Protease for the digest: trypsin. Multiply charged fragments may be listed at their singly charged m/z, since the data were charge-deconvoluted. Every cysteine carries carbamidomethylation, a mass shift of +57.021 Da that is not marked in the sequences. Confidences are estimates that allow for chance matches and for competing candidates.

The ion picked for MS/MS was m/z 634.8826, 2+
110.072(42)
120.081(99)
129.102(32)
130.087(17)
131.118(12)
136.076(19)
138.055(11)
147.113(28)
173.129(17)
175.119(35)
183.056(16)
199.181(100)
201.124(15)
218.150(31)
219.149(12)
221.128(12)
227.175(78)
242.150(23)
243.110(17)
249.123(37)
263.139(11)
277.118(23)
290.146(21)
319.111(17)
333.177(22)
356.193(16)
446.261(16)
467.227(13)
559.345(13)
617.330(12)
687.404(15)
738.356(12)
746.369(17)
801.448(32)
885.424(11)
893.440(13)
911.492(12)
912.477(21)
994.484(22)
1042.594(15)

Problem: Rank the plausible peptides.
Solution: ILLQNGALIDAK [firm, 99%]

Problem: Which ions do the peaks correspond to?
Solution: {"129.102": "y1-H2O", "130.087": "y1-NH3", "147.113": "y1", "199.181": "a2", "201.124": "y2-NH3", "218.150": "y2", "227.175": "b2", "242.150": "int. LQ", "243.110": "int. QN", "333.177": "y3", "356.193": "int. LQN", "446.261": "y4", "559.345": "y5", "687.404": "y7", "801.448": "y8", "911.492": "y9-H2O", "912.477": "y9-NH3", "1042.594": "y10"}

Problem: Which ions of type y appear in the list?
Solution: y1, y2, y3, y4, y5, y7, y8 and y10.

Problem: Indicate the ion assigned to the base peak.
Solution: Ion a2 is the peak at m/z 199.181: the first 2 residues (IL), charge 1+, minus CO.